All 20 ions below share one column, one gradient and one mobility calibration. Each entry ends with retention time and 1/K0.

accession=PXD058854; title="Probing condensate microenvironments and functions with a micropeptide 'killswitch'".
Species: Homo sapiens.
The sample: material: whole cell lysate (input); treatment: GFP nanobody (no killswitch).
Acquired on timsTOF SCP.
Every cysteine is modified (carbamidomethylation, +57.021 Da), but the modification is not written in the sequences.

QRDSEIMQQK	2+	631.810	11.9	0.944
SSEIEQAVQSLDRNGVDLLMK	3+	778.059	54.6	0.991
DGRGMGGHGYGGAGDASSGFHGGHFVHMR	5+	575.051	21.5	0.915
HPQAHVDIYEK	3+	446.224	15.0	0.797
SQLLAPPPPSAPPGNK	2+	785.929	28.6	1.039
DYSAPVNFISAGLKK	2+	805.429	41.9	1.114
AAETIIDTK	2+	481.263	19.6	0.819
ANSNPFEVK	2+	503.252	23.5	0.843
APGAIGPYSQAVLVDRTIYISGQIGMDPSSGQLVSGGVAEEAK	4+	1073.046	54.3	1.132
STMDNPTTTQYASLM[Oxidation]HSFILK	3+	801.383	50.3	1.021
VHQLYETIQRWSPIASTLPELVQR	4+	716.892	52.8	0.978
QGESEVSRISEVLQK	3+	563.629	33.7	0.828
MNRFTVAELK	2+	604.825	27.8	0.968
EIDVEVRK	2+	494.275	16.9	0.830
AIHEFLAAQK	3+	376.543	22.1	0.707
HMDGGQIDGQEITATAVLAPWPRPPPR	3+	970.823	44.2	1.190
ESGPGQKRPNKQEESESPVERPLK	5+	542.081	12.9	0.871
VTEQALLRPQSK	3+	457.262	20.2	0.757
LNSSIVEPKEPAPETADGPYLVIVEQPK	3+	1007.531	43.6	1.099
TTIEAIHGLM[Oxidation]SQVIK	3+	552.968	46.9	0.814